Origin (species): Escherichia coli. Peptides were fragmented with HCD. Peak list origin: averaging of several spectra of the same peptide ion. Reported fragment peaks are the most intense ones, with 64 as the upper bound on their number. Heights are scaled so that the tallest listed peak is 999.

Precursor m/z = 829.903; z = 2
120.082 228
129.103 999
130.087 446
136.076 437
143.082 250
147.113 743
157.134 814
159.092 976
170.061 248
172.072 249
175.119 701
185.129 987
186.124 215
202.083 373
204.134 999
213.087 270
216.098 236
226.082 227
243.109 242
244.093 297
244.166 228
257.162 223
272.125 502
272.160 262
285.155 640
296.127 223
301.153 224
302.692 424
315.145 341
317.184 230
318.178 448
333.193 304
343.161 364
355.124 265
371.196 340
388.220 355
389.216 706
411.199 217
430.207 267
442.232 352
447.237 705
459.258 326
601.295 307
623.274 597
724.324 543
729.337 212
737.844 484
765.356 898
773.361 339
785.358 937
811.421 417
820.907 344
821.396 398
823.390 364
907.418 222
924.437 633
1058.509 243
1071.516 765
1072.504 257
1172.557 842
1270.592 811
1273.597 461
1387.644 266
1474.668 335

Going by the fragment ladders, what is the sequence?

Precursor: m/z 829.903; charge: 2+; neutral mass: 1657.791 Da.

y ladder as read from the C-terminus, with water plus a proton (19.018) as the base:
y1 147.113: +128.095 = K
y2 204.134: +57.021 = G
y3 318.178: +114.044 = N
y4 389.216: +71.038 = A
y6 623.274: +234.058 = a gap, perhaps C + M, or M(+15.99) + S
y7 724.324: +101.050 = T
y8 823.390: +99.066 = V
y9 924.437: +101.047 = T
y10 1071.516: +147.079 = F
y11 1172.557: +101.041 = T
y12 1273.597: +101.040 = T
y13 1387.644: +114.047 = N
y14 1474.668: +87.024 = S
What is left from the last y ion to MH+: 184.13 = a gap, perhaps A + L/I

b ions: N-terminus first, starting mass one proton (1.007):
b2 185.129: +184.122 = a gap, perhaps A + L/I
b3 272.160: +87.031 = S
b ion 1270.592: +998.432 = a stretch that the mass alone does not identify

So far the sequence reads <184.122>SNTTFTVT<234.058>ANGK, with masses in place of the unread parts.

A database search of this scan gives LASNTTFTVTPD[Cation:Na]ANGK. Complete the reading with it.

Gap 184.122 -> LA (184.121)
Gap 234.058 -> PD[Cation:Na] (234.062)
The peptide's calculated mass is 1657.792 Da.

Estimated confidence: 0.99
Matched peaks:
120.082: imm(F)
129.103: y1-H2O
130.087: y1-NH3
147.113: y1
157.134: a2
172.072: internal NG
185.129: b2
186.124: y2-H2O
202.083: internal SN
204.134: y2
216.098: internal NT
243.109: internal ANG
244.166: a3
272.160: b3
301.153: y3-NH3
318.178: y3
389.216: y4
623.274: y6
724.324: y7
729.337: y14-NH3^2
737.844: y14^2
773.361: y15^2
820.907: precursor-H2O^2
821.396: precursor-NH3^2
823.390: y8
907.418: y9-NH3
924.437: y9
1071.516: y10
1072.504: y10+i
1172.557: y11
1270.592: b12
1273.597: y12
1387.644: y13
1474.668: y14